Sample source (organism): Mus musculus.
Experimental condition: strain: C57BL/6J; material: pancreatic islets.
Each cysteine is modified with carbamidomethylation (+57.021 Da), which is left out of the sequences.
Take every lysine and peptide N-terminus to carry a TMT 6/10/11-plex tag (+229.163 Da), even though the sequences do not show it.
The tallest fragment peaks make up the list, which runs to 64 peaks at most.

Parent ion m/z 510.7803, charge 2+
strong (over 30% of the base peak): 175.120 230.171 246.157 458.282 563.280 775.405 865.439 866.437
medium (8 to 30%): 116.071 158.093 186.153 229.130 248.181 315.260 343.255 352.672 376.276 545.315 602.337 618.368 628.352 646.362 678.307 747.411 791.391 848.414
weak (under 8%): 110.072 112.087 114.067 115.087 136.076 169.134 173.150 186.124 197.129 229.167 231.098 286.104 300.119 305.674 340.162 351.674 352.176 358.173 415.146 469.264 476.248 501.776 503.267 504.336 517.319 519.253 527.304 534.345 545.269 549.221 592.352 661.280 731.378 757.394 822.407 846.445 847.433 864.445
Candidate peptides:
1) IN(+0.98)STEAR	99%
Modifications: deamidation on N2
Molecular formula: C39[13C]4H74N11[15N]O16
Precursor error: +1.0 ppm
Bond coverage: 6 of 6
Protein: 2-oxoglutarate and iron-dependent oxygenase domain-containing protein 3 (Ogfod3, Q9D136)
Location: 210-216
Measured neutral mass: 1019.546 Da
Order not shown by the fragments: none
Annotated peaks:
246.16 → y2
230.17 → cleaved tag
175.12 → y1
563.28 → y5
775.41 → b5
458.28 → b2
646.36 → b4
158.09 → y1-NH3
747.41 → a5
545.32 → b3
678.31 → y6
343.26 → b1
229.13 → y2-NH3
315.26 → a1
628.35 → b4-H2O
618.37 → a4
112.09 → imm R-NH3
757.39 → b5-H2O
846.45 → b6
527.30 → b3-H2O
517.32 → a3
661.28 → y6-NH3
545.27 → y5-H2O
501.78 → parent-H2O++
476.25 → y4
231.10 → internal TE
358.17 → y3-NH3